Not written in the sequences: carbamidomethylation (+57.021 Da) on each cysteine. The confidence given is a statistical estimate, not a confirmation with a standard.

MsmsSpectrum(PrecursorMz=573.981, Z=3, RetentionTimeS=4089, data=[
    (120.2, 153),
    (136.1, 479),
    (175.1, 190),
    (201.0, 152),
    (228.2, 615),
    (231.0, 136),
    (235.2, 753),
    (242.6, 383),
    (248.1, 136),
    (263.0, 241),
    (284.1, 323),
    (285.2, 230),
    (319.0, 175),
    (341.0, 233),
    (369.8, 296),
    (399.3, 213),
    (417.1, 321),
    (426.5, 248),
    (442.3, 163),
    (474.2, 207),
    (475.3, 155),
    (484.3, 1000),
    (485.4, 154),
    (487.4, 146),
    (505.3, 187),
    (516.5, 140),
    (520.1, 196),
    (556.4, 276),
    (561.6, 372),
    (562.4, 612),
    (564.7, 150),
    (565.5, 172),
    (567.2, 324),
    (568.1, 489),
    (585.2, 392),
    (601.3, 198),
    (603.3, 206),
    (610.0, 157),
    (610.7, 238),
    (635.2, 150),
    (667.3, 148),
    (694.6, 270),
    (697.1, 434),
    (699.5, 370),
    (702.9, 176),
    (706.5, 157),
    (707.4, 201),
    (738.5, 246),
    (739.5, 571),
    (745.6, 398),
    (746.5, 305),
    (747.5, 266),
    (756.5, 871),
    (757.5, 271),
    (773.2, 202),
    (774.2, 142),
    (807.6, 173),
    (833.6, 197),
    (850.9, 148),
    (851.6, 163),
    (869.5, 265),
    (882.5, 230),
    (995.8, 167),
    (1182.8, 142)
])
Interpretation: VYGSITETIGNTPLVR, 0.99
PTMs: none | Formula: C76H126N20O25 | Theoretical neutral mass: 1718.9203 Da | Intensity explained: 39% | Bond coverage: 9 of 15 | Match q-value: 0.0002 | Observed mass: 1718.921 Da
Annotated peaks:
mz,ion
136.1,immonium Y
175.1,y1
235.2,a2
242.6,y4 2+
263.0,b2
426.5,b8 2+ or y8-H2O 2+
484.3,y4
485.4,y4 isotope
520.1,b5
585.2,y5
601.3,y11 2+
603.3,b6-H2O
610.0,b12-H2O 2+
667.3,b13 2+
699.5,y6
738.5,y7-H2O
756.5,y7
757.5,y7 isotope
851.6,b8 or y8-H2O
869.5,y8

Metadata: The specimen is from Methylorubrum extorquens PA1. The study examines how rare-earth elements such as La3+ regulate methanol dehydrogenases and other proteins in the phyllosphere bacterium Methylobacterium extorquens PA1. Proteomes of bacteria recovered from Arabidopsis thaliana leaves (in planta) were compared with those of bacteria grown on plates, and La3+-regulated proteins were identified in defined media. Sample conditions: strain: PA1; material: bacterial cells; setting: in planta (Arabidopsis thaliana phyllosphere). The proteins had been digested by trypsin. Mass spectrometer Orbitrap Fusion, fragmentation HCD. Fragment m/z values are accurate only to about 0.5.